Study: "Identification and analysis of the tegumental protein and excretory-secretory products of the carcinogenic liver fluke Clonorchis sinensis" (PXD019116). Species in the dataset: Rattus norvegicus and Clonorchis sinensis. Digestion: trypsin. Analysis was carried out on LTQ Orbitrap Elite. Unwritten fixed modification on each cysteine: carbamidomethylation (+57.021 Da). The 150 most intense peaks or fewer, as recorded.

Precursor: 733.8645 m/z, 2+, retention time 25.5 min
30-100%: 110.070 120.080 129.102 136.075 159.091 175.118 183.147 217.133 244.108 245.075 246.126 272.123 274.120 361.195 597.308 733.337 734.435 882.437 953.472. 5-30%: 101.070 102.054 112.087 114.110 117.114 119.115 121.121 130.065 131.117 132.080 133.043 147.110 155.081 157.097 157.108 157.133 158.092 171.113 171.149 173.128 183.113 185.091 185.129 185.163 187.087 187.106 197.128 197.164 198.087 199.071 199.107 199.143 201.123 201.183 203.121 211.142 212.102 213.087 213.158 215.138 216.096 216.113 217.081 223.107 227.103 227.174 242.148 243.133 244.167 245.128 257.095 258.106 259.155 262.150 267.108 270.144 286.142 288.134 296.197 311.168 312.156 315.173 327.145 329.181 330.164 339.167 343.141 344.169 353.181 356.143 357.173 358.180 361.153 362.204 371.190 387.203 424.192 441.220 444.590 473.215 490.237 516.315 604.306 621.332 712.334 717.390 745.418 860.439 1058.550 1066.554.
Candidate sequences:
#1 GVDELAGLDGVHER [high]
Elemental formula: C61H99N19O23; Intensity explained: 26%; Neutral mass: 1465.714 Da; Residues the ladder does not order: G1-V2, G7-L8, G10-V11, H12-E13
Fragment assignments: 175.118 y1, 441.220 y3, 597.308 y5, 712.334 y6, 882.437 y8, 953.472 y9, 1066.554 y10, 157.097 b2, 272.123 b3, 157.108 y1-H2O, 158.092 y1-NH3, 424.192 y3-NH3, 129.102 a2, 242.148 int(LAG), 357.173 int(AGLD), 371.190 int(ELAG), 102.054 imm E, 110.070 imm H, 112.087 imm R-NH3